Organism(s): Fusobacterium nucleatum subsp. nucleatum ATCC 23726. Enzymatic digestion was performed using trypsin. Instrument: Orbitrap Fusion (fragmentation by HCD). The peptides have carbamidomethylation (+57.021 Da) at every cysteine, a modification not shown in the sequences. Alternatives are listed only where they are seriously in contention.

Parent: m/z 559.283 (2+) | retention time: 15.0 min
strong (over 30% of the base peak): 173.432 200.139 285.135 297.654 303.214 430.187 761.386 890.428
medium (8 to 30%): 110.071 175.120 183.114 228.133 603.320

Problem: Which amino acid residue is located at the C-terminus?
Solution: R, arginine.

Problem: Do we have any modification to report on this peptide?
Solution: The answer is no.

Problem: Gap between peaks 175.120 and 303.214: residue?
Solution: That is a gap of 128.094, so it matches lysine (K) (residue mass 128.095).

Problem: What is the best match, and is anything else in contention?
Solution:
1) NIEGTAGGDKR: very strong

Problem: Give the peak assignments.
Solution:
  175.120 y1
  200.139 a2
  228.133 b2
  303.214 y2
  603.320 y6
  761.386 y8
  890.428 y9